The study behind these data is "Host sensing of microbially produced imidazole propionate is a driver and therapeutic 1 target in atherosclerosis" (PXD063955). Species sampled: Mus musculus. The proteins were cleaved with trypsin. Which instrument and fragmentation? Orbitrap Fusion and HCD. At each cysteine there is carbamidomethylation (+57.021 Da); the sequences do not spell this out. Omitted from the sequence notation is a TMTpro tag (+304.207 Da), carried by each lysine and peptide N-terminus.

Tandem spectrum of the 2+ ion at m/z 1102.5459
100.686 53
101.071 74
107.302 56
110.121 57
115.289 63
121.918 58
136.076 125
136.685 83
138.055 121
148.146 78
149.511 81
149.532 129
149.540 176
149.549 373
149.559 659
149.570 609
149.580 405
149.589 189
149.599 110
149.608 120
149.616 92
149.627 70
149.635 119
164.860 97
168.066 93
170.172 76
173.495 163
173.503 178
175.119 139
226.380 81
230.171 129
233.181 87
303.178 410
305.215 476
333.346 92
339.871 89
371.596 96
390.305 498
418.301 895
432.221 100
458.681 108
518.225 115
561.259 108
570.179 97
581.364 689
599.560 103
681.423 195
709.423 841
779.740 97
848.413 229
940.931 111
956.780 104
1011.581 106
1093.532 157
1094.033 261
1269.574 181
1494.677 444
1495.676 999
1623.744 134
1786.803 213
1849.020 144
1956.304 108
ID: LYQPEYQ[Deamidated]EVSTEEQR
Estimated probability: 55%
Also possible: LYQPEYQEVSTEEQR at M+1 [30%]
A deamidated peptide is hard to tell from a heavier isotope of the unmodified one.
Protein match: Hypoxia up-regulated protein 1 (Hyou1, Q9JKR6) | Organism: Mus musculus | Measured neutral mass: 2203.077 Da
Marked peaks for the first candidate: y1 175.119, y2 303.178, y3 432.221, y4 561.259, y7 848.413, y10 1269.574, y12 1495.676, y13 1623.744, y14 1786.803, b1 418.301, b2 581.364, b3 709.423, a1 390.305, a3 681.423, p-H2O++ 1093.532, p-NH3++ 1094.033, internal YQPE 518.225, imm. Q 101.071, imm. Y 136.076, cleaved tag 305.215